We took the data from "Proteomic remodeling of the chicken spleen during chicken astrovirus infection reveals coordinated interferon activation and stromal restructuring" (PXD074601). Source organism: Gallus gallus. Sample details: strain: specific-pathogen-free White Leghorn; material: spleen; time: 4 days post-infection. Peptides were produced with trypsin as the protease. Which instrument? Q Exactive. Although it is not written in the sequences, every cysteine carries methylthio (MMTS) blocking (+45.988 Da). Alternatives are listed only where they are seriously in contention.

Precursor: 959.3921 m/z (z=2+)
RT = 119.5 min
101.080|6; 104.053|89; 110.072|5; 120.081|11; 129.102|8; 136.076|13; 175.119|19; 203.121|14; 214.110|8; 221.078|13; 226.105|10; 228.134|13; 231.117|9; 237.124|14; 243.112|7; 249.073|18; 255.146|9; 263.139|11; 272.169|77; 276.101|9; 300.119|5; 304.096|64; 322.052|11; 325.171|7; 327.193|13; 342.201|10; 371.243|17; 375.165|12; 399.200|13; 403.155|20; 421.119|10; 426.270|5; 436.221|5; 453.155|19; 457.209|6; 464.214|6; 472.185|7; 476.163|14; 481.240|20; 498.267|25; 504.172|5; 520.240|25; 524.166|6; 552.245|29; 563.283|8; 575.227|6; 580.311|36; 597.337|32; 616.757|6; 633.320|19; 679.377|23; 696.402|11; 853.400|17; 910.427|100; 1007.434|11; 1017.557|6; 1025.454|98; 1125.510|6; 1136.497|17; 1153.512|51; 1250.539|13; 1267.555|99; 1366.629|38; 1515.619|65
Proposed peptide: GDMVCVNQN(deam)GGYLCVPR
ID confidence: firm
Runners-up: -
Modified residues: deamidation on N9
Molecular formula: C77H124N22O25S5
Precursor mass error: -0.8 ppm
Share of listed intensity explained: 64%
Backbone bonds with an ion: 13 of 16
Source protein: Fibulin 5 (FBLN5, A0A8V0YRM0)
Species: Gallus gallus
Neutral mass: 1916.770 Da
Stretches of unproven order: G1-M3, G11-Y12
Annotated peaks: y8+ = 910.427, y11+ = 1267.555, y9+ = 1025.454, imm M = 104.053, y2+ = 272.169, y13+ = 1515.619, b3+ = 304.096, y10+ = 1153.512, y12+ = 1366.629, y4+ = 520.240, y5+ = 633.320, y1+ = 175.119, internal-VC = 249.073, y3+ = 371.243, y7+ = 853.400, internal-MV-CO = 203.121, y11-NH3+ = 1250.539, imm Y = 136.076, internal-VC-CO = 221.078, a3+ = 276.101, y2-NH3+ = 255.146, internal-MV = 231.117